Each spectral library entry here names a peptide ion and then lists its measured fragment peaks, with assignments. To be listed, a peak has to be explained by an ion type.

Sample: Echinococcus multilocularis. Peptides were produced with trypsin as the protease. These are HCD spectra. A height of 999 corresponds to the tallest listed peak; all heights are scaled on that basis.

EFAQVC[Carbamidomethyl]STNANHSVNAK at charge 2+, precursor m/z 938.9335
129.103 317 y1-H2O+
130.087 126 y1-NH3+
133.043 118 immonium C(cam)
147.113 220 y1+
200.103 940 int. AQ
200.139 173 y2-H2O+
218.150 235 y2+
228.135 123 int. QV
249.124 745 a2+
259.107 324 b2-H2O+
260.106 127 int. VC[Carbamidomethyl]
277.119 663 b2+
299.171 202 int. AQV
315.167 167 y3-NH3+
330.145 778 b3-H2O+
332.193 509 y3+
347.172 616 int. FAQ
348.153 273 b3+
431.261 166 y4+
458.205 398 b4-H2O+
476.213 375 b4+
518.293 445 y5+
557.270 177 b5-H2O+
575.284 152 b5+
638.329 94 y6-NH3+
651.796 131 y12++
655.352 409 y6+
756.352 94 y14-H2O++
756.848 187 y14-NH3++
769.392 243 y7+
840.426 230 y8+
1038.494 100 y10-NH3+
1055.522 302 y10+
1125.529 112 y11-NH3+
1142.555 524 y11+
1284.565 121 y12-H2O+
1285.565 400 y12-NH3+
1302.585 999 y12+
1401.647 427 y13+
Estimated confidence: very strong, 99%

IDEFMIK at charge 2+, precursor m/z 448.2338
84.081 35 immonium K-NH3
86.097 999 immonium L/I
102.056 14 immonium E
104.053 42 immonium M
120.081 75 immonium F
129.102 57 y1-H2O+
130.087 43 y1-NH3+
147.113 95 y1+
201.123 63 a2+
217.082 12 int. DE-CO
229.118 62 b2+
242.187 12 y2-H2O+
245.077 119 int. DE
251.122 11 int. FM-CO
260.197 93 y2+
277.118 62 int. EF
279.115 29 int. FM
374.134 14 int. DEF-H2O
390.149 13 int. EFM-H2O
391.237 41 y3+
392.146 237 int. DEF
408.157 32 int. EFM
523.185 44 int. DEFM
538.307 46 y4+
649.340 13 y5-H2O+
667.348 29 y5+
782.374 70 y6+
Estimated confidence: very strong, 99%

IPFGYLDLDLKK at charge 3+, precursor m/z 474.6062
120.081 602 immonium F
129.102 999 y1-H2O+
130.087 149 y1-NH3+
136.076 528 immonium Y
147.113 217 y1+
183.149 108 a2+
193.097 161 int. GY-CO
194.649 53 y3++
201.123 181 int. LD-CO
205.096 60 int. FG
211.144 102 b2+
217.133 663 int. PF-CO
221.092 91 int. GY
229.118 141 int. LD
242.186 161 int. LK
245.128 255 int. PF
252.163 40 y4++
257.196 65 y2-H2O+
275.208 270 y2+
302.149 285 int. PFG
308.705 110 y5++
344.145 178 int. DLD
357.213 41 y6-H2O++
368.159 139 int. FGY
388.292 281 y3+
415.234 72 b4+
422.761 48 y7++
436.911 89 y11+++
449.201 56 int. GYLD
465.213 337 int. PFGY
503.319 420 y4+
532.802 39 y9++
550.302 184 a5+
578.298 245 b5+
606.336 51 y10++
616.403 216 y5+
693.322 219 int. PFGYLD
731.430 400 y6+
806.402 66 b7+
844.514 207 y7+
1007.568 50 y8+
1064.596 255 y9+
1211.670 100 y10+
Estimated confidence: very strong, 99%